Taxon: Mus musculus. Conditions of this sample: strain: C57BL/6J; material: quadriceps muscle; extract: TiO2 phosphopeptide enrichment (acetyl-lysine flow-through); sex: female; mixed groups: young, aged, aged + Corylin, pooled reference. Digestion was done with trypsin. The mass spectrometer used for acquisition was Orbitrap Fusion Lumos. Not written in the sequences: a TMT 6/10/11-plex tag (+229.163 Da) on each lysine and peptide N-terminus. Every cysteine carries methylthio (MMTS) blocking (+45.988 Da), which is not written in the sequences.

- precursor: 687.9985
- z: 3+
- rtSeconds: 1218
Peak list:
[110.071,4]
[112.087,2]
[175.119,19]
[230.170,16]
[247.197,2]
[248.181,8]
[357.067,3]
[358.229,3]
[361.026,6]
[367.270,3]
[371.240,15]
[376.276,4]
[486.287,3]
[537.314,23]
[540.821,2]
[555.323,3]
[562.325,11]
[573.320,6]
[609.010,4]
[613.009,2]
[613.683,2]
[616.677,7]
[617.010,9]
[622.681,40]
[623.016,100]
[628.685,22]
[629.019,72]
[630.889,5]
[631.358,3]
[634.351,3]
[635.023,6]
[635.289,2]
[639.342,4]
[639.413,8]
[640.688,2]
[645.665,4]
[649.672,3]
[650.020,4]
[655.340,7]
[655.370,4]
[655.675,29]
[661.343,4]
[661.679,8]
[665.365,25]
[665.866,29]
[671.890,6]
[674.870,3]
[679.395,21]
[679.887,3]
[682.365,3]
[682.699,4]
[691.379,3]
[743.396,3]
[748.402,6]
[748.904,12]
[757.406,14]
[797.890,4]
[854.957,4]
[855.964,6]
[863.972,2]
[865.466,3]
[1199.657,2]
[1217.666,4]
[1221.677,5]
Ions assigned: 110.071 imm(H); 112.087 imm(R-NH3); 175.119 y1+; 230.170 intact tag; 358.229 b1+; 371.240 y3+; 486.287 b2+; 537.314 y5-H3PO4+; 562.325 b8++; 573.320 b3+; 635.289 y5+; 655.340 precursor-H3PO4+++; 665.365 b10-H3PO4++; 665.866 b10-H3PO4++ M+1; 757.406 b5+
Rank 1: QQSPSPIRHS(+79.97)PS(+79.97)PVR
ID confidence: 99%
Modified residues: phosphorylation on S10 and phosphorylation on S12
Mass error: -1.2 ppm
Intensity explained: 28%
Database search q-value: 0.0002
Protein's organism: Mus musculus
Residues whose order the peaks leave open: P4-S5, P6-R8, H9-S10, P11-S12, P13-V14